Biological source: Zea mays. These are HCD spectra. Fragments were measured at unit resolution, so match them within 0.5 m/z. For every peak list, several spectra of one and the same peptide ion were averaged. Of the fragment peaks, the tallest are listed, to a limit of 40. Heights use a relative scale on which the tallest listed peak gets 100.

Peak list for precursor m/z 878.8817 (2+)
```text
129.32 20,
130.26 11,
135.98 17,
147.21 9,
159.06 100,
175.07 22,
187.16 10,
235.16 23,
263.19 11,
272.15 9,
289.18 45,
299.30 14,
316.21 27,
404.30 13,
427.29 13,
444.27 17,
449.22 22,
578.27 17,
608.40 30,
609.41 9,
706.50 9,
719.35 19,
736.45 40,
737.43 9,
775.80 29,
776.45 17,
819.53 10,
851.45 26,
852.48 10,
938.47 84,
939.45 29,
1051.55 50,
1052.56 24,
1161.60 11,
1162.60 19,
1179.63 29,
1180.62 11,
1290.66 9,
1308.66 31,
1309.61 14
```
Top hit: DFWEQLSDQGFDNR [firm]
Modifications: none
Stretches of unproven order: D1-F2, G10-F11
Ion assignments:
159.06 imm. W
175.07 y1
235.16 a2
263.19 b2
272.15 y2-NH3
289.18 y2
404.30 y3
449.22 b3
578.27 b4
608.40 y5
609.41 y5 isotope
706.50 b5
719.35 y6-NH3
736.45 y6
737.43 y6 isotope
819.53 b6
851.45 y7
852.48 y7 isotope
938.47 y8
939.45 y8 isotope
1051.55 y9
1052.56 y9 isotope
1161.60 y10-H2O
1162.60 y10-NH3
1179.63 y10
1180.62 y10 isotope
1290.66 y11-H2O
1308.66 y11
1309.61 y11 isotope